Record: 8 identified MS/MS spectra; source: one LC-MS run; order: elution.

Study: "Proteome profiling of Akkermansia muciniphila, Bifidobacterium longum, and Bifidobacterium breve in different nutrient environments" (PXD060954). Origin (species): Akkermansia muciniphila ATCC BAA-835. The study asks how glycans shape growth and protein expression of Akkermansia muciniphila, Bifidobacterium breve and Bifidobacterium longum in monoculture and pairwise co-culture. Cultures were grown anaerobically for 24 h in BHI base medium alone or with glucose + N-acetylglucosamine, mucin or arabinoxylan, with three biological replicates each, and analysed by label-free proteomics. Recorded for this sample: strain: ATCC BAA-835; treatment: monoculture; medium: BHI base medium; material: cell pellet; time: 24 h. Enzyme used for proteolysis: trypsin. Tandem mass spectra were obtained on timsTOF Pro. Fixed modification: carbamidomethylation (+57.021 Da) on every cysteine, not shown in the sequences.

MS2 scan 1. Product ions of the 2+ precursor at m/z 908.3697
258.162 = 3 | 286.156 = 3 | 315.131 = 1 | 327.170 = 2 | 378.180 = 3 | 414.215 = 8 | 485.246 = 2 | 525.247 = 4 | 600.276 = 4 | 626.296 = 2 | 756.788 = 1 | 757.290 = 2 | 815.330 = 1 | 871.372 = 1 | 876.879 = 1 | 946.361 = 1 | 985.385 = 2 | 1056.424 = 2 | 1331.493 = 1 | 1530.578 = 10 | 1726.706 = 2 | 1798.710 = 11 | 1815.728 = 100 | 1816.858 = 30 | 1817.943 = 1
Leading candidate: WVQADCADEDTFCKA, probability 0.99
Explained intensity: 77%
Peak labels: a2 = 258.16, b2 = 286.16, int(QAD) = 315.13, y3 = 378.18, b3 = 414.22, b4 = 485.25, y4 = 525.25, b5 = 600.28, y5 = 626.30, y13-H2O²⁺ = 756.79, y13-NH3²⁺ = 757.29, y14²⁺ = 815.33, b8 = 946.36, y8 = 985.39, y9 = 1056.42, y11 = 1331.49, y13 = 1530.58, b14 = 1726.71, precursor = 1815.73

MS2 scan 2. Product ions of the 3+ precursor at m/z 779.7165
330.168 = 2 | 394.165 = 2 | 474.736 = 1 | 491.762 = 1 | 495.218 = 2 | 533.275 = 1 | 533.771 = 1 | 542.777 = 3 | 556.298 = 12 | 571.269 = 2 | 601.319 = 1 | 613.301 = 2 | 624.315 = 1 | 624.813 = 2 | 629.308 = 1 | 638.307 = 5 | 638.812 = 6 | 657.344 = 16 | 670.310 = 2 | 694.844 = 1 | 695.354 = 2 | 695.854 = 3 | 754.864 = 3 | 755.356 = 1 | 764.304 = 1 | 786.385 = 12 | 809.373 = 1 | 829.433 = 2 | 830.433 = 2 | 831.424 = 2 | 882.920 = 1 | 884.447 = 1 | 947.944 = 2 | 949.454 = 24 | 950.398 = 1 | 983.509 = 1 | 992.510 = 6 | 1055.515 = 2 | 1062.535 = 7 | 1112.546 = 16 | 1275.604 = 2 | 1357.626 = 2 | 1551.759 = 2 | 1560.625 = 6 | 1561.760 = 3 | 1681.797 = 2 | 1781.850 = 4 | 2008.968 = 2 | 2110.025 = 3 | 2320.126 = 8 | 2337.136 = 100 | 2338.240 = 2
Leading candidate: VETIKEEPGEYIYETPHFR, probability 0.99
Explained intensity: 77%
Peak labels: b3 = 330.17, y4 = 556.30, y9²⁺ = 613.30, b11-H2O²⁺ = 629.31, b11²⁺ = 638.31, b11²⁺+i = 638.81, y5 = 657.34, b12²⁺ = 694.84, y12²⁺ = 754.86, y6 = 786.39, b7 = 829.43, b7+i = 830.43, b15-NH3²⁺ = 882.92, y15²⁺ = 947.94, y7 = 949.45, b9 = 983.51, y8 = 1062.54, b10 = 1112.55, b11 = 1275.60, b13 = 1551.76, b15 = 1781.85, precursor = 2337.14

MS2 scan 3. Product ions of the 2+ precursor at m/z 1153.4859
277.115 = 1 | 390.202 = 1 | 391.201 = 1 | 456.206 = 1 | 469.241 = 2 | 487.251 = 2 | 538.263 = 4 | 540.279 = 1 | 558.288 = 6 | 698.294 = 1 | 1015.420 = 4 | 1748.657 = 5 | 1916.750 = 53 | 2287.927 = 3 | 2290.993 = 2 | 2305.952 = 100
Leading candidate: EFIPAPTEQCSCSTCPYMK, probability 0.90
Explained intensity: 97%
Peak labels: b2 = 277.12, b3 = 390.20, int(PTEQ) = 456.21, b4-H2O = 469.24, b4 = 487.25, y4 = 538.26, b5-H2O = 540.28, b5 = 558.29, y5 = 698.29, y17²⁺ = 1015.42, y14 = 1748.66, y16 = 1916.75, precursor = 2305.95

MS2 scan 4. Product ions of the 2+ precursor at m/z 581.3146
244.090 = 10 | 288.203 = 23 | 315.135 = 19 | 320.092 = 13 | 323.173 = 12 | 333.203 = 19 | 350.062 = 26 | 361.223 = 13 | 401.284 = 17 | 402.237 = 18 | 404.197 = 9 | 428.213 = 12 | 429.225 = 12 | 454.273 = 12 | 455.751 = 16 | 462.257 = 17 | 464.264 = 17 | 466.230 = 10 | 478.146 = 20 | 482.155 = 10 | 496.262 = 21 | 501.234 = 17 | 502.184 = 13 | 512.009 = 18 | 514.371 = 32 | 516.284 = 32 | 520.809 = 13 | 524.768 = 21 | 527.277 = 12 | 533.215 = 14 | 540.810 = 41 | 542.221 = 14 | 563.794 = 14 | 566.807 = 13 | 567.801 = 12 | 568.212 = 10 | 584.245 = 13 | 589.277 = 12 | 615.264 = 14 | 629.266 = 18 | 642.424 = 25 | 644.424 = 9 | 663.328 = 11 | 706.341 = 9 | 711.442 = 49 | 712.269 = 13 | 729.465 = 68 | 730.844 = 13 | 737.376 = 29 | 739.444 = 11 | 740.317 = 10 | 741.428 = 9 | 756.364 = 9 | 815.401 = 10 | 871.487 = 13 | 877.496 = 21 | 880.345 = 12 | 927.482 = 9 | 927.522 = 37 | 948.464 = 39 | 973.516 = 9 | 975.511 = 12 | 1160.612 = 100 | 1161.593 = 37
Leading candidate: GIDM(ox)SQILLR, probability 0.99
Explained intensity: 25%
Peak labels: y2 = 288.20, y3 = 401.28, y8-CH4SO²⁺ = 464.26, y8²⁺ = 496.26, y4 = 514.37, y5 = 642.42, y6-H2O = 711.44, y6 = 729.47, y8-CH4SO = 927.52, y8-H2O = 973.52

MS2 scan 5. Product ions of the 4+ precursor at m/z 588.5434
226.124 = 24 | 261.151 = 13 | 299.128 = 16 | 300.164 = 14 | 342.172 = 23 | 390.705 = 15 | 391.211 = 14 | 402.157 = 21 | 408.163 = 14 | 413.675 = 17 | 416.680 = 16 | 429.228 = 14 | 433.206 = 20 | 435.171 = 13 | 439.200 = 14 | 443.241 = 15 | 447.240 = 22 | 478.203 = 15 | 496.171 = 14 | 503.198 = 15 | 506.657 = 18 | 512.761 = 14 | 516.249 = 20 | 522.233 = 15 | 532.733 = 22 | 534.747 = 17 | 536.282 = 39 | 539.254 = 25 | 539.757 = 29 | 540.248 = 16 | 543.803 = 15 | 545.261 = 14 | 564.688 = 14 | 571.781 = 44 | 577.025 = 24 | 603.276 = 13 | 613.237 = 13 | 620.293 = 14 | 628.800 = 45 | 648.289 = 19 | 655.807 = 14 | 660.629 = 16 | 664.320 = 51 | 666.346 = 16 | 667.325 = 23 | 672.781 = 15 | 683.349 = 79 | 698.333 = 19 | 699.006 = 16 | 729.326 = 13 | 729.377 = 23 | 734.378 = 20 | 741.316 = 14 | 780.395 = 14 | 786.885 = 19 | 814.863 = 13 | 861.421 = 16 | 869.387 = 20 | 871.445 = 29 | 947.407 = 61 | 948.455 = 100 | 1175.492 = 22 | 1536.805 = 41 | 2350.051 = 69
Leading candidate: FLLHDGPPFANGDVHMGTALNK, probability 0.90
Explained intensity: 27%
Peak labels: y2 = 261.15, b6²⁺ = 342.17, b7²⁺ = 390.71, b9²⁺ = 512.76, y10-NH3²⁺ = 534.75, y11²⁺ = 571.78, y12-NH3²⁺ = 620.29, y12²⁺ = 628.80, y13-NH3²⁺ = 655.81, y13²⁺ = 664.32, b6 = 683.35, y7 = 734.38, b7 = 780.40, y8 = 871.45

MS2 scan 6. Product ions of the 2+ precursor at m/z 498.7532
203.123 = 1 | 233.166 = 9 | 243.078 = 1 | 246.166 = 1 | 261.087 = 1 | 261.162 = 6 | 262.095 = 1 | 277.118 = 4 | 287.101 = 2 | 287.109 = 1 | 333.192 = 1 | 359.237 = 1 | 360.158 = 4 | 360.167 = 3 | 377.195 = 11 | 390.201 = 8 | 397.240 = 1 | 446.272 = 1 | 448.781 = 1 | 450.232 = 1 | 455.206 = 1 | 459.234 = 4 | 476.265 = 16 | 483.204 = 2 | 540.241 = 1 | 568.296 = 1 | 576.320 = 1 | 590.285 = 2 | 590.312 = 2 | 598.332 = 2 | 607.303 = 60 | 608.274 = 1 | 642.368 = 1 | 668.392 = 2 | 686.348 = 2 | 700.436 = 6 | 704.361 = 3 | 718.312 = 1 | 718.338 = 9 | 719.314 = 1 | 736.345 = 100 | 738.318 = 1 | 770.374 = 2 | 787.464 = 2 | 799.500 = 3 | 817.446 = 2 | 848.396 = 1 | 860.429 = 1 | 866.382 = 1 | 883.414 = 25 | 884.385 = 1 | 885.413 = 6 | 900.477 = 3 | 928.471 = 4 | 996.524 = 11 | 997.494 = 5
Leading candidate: LFEMVMAR, probability 0.99
Explained intensity: 75%
Peak labels: a2 = 233.17, int(EM-H2O) = 243.08, int(EM) = 261.09, b2 = 261.16, int(FE) = 277.12, int(EMV) = 360.16, y3-NH3 = 360.17, y3 = 377.20, b3 = 390.20, y4-NH3 = 459.23, y4 = 476.27, y5 = 607.30, y6-H2O = 718.34, y6-NH3 = 719.31, y6 = 736.35, y7-NH3 = 866.38, y7 = 883.41

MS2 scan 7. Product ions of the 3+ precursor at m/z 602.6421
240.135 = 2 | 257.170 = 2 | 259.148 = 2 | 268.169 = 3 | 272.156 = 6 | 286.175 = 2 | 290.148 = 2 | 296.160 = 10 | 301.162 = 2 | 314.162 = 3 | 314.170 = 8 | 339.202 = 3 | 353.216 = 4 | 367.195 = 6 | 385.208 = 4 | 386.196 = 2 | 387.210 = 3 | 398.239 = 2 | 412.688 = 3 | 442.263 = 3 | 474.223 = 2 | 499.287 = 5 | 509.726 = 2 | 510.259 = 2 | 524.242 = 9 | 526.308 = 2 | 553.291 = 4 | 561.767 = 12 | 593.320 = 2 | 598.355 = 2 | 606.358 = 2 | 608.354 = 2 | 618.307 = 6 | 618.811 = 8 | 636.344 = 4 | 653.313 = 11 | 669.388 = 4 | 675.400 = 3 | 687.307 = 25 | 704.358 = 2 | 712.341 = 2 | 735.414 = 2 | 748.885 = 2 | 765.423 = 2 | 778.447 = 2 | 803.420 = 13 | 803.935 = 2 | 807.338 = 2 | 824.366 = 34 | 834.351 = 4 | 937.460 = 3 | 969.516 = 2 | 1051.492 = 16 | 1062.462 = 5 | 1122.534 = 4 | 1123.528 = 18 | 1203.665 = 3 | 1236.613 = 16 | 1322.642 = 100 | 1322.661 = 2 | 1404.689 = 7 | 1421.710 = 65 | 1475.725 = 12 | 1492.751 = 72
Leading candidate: EAIAVSLANIHYFSDR, probability 0.99
Explained intensity: 78%
Peak labels: a3 = 286.18, y2 = 290.15, b3-H2O = 296.16, b3 = 314.17, b4-H2O = 367.20, b4 = 385.21, y6²⁺ = 412.69, y4 = 524.24, b6-H2O = 553.29, y9²⁺ = 561.77, y10²⁺ = 618.31, y10²⁺+i = 618.81, y11-NH3²⁺ = 653.31, y5 = 687.31, y14²⁺ = 803.42, y6-NH3 = 807.34, y6 = 824.37, y7 = 937.46, y8 = 1051.49, y9 = 1122.53, y11 = 1322.64, y12-NH3 = 1404.69, y12 = 1421.71, y13-NH3 = 1475.73, y13 = 1492.75

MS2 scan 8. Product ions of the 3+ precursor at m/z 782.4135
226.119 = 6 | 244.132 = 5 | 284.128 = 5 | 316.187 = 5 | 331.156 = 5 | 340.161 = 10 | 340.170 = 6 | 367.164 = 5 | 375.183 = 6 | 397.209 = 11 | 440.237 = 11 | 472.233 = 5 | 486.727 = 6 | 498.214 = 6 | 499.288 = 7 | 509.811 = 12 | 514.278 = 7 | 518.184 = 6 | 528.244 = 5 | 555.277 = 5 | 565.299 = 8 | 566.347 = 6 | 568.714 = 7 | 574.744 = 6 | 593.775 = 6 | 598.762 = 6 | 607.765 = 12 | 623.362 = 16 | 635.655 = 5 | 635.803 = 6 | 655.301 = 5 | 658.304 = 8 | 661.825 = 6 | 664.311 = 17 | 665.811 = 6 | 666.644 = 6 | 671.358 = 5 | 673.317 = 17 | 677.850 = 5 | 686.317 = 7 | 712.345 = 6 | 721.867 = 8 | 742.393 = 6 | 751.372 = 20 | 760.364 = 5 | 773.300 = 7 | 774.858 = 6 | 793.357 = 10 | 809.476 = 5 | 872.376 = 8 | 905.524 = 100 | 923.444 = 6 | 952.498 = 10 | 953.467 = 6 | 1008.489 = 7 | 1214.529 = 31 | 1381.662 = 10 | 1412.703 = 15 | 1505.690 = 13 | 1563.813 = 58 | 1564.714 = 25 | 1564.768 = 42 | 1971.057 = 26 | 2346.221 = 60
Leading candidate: MDKPDVDAVENILPAIALHQR, probability 0.90
Explained intensity: 35%
Peak labels: y3 = 440.24, int(PDVDA) = 498.21, y9²⁺ = 509.81, y10²⁺ = 566.35, b11-H2O²⁺ = 598.76, b11²⁺ = 607.77, y11²⁺ = 623.36, b12-H2O²⁺ = 655.30, b12²⁺ = 664.31, b6 = 686.32, b13-NH3²⁺ = 712.35, b14-H2O²⁺ = 760.36, b8 = 872.38, y8 = 905.52, b11 = 1214.53, y18 = 1971.06